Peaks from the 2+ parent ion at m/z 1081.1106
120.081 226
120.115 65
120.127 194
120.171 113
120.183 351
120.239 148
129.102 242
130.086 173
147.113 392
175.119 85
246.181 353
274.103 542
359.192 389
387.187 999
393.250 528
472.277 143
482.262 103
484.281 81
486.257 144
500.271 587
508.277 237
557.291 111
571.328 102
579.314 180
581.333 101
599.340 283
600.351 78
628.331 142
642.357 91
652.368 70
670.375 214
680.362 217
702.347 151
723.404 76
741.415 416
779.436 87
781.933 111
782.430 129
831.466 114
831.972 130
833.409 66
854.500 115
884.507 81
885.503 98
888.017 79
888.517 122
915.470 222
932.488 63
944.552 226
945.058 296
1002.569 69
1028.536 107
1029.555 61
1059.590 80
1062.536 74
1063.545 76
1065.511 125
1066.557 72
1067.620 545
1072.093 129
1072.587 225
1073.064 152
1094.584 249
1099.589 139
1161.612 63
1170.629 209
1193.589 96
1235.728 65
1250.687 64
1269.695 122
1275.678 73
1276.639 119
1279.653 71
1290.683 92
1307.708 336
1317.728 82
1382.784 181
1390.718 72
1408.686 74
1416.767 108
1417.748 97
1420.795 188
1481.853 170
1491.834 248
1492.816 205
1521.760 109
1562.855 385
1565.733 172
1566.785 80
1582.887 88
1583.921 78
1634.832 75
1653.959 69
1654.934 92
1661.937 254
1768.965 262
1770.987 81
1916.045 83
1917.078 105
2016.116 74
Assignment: SADIIVAAIGRPAFVTADFVK (prob. 0.99)
Calculated mass: 2160.1943 Da
Source protein: Bifunctional protein FolD (folD, B2UM17)
Protein's organism: Akkermansia muciniphila
Residues whose order the peaks leave open: S1-D3, P12-A13
Peak annotations: 147.113 is y1; 246.181 is y2; 393.250 is y3; 508.277 is y4; 579.314 is y5; 680.362 is y6; 779.436 is y7; 1094.584 is y10; 1250.687 is y11; 1307.708 is y12; 1420.795 is y13; 1491.834 is y14; 1562.855 is y15; 781.933 is y15 2+; 1661.937 is y16; 831.466 is y16 2+; 888.017 is y17 2+; 944.552 is y18 2+; 274.103 is b3; 387.187 is b4; 500.271 is b5; 599.340 is b6; 670.375 is b7; 741.415 is b8; 854.500 is b9; 1067.620 is b11; 1235.728 is b13; 1382.784 is b14; 1481.853 is b15; 1582.887 is b16; 1768.965 is b18; 1916.045 is b19; 129.102 is y1-H2O; 130.086 is y1-NH3; 1290.683 is y12-NH3; 482.262 is b5-H2O; 581.333 is b6-H2O; 652.368 is b7-H2O; 723.404 is b8-H2O; 359.192 is a4; 472.277 is a5; 1072.093 is precursor-H2O 2+; 1072.587 is precursor-NH3 2+; 120.081 is Imm-F; 782.430 is y15 2+ isotope; 831.972 is y16 2+ isotope; 888.517 is y17 2+ isotope; 945.058 is y18 2+ isotope

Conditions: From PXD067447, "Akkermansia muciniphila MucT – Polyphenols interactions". Origin (species): Akkermansia muciniphila ATCC BAA-835. Sample details: strain: MucT (ATCC BAA-835); material: cells; medium: basal medium; treatment: vehicle control; time: 12 h. Digestion protease: trypsin. Instrument: Orbitrap Exploris 480, HCD.